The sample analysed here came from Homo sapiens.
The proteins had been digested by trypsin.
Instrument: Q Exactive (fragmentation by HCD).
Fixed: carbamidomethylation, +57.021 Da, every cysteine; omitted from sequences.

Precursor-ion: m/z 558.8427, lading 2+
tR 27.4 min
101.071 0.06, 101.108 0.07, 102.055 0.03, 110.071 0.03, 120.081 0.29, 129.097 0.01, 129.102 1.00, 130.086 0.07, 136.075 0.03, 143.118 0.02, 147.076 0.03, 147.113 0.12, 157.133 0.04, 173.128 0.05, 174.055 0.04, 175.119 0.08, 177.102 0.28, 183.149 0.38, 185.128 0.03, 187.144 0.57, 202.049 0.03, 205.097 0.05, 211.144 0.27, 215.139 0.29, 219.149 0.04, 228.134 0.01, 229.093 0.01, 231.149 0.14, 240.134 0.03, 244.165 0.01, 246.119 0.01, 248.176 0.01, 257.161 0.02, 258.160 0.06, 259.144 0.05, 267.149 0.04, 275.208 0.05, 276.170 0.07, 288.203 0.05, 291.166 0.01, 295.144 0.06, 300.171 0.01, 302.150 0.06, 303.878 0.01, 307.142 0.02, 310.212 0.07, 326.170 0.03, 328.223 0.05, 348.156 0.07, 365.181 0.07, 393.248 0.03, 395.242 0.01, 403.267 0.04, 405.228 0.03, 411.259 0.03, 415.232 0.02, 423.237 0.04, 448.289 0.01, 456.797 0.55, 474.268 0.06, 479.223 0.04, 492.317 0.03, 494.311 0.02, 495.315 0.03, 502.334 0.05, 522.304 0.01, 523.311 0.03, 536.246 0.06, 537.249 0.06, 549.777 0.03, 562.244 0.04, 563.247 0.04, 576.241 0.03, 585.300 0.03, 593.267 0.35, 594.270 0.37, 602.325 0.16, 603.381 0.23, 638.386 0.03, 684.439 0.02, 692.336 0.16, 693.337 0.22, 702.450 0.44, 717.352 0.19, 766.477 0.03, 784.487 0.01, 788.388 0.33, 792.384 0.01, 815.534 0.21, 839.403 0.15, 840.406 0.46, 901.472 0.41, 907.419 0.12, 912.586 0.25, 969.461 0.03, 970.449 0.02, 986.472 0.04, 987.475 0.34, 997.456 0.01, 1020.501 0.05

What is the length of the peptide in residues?
Residue count: 10.

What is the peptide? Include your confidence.
GFPLVTVQKK
Match probability: 99%

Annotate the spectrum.
101.07 [immonium Q] | 101.11 [immonium K] | 120.08 [immonium F] | 129.10 [y1-H2O] | 130.09 [y1-NH3] | 147.11 [y1] | 177.10 [a2] | 205.10 [b2] | 275.21 [y2] | 302.15 [b3] | 310.21 [internal-PLV] | 403.27 [y3] | 411.26 [internal-PLVT] | 415.23 [b4] | 456.80 [y8²⁺] | 502.33 [y4] | 603.38 [y5] | 638.39 [internal-PLVTVQ] | 684.44 [y6-H2O] | 702.45 [y6] | 815.53 [y7] | 912.59 [y8]

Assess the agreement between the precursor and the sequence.
By calculation the m/z is 558.8424, which means an error of +0.5 ppm.

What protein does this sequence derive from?
Leucyl-cystinyl aminopeptidase (LNPEP, Q9UIQ6), residues 615 to 624.

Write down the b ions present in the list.
b2, b3 and b4.